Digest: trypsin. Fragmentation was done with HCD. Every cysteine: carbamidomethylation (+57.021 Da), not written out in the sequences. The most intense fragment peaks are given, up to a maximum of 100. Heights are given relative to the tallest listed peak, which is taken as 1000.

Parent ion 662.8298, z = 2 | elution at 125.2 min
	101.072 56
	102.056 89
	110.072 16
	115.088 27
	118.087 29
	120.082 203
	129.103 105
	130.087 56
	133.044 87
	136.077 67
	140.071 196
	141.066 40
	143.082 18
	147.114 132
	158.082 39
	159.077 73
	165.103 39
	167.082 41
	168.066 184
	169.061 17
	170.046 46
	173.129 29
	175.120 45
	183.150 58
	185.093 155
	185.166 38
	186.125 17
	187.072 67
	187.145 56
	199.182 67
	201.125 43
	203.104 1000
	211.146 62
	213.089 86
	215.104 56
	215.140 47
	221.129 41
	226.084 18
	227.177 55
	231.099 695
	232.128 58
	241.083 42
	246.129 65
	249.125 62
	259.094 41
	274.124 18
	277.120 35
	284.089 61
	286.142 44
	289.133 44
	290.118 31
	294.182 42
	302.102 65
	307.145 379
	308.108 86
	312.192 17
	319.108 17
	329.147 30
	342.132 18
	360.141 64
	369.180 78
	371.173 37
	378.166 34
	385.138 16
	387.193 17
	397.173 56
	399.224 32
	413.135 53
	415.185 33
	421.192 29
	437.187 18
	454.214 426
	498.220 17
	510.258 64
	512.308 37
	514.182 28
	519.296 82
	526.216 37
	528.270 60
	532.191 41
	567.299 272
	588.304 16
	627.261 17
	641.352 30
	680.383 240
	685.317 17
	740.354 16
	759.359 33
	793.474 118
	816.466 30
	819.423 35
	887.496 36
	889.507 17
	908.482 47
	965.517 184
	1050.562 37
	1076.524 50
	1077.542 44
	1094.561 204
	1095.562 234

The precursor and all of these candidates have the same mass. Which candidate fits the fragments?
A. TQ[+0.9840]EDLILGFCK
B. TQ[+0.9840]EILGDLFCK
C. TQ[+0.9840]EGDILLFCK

It's C: TQ[+0.9840]EGDILLFCK. The counts of b and y ions that match are 7 for A, 8 for B and 11 for C.

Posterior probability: 0.99
Marked peaks: [(102.056, "immonium E"), (120.082, "immonium F"), (129.103, "y1-H2O"), (130.087, "y1-NH3"), (133.044, "immonium C(cam)"), (147.114, "y1"), (159.077, "int EG-CO"), (169.061, "int EG-H2O"), (187.072, "int EG"), (199.182, "int IL-CO"), (203.104, "a2"), (213.089, "b2-H2O"), (227.177, "int IL"), (231.099, "b2"), (241.083, "int Q[+0.9840]E-H2O"), (259.094, "int Q[+0.9840]E"), (284.089, "int EGD-H2O"), (286.142, "int GDI"), (289.133, "y2-H2O"), (290.118, "y2-NH3"), (302.102, "int EGD"), (307.145, "y2"), (308.108, "int FC"), (342.132, "b3-H2O"), (360.141, "b3"), (399.224, "int GDIL"), (415.185, "int EGDI"), (421.192, "int LFC"), (437.187, "y3-NH3"), (454.214, "y3"), (514.182, "b5-H2O"), (532.191, "b5"), (567.299, "y4"), (627.261, "b6-H2O"), (680.383, "y5"), (740.354, "b7-H2O"), (793.474, "y6"), (965.517, "y8"), (1077.542, "y9-NH3"), (1094.561, "y9"), (1095.562, "y9 13C")]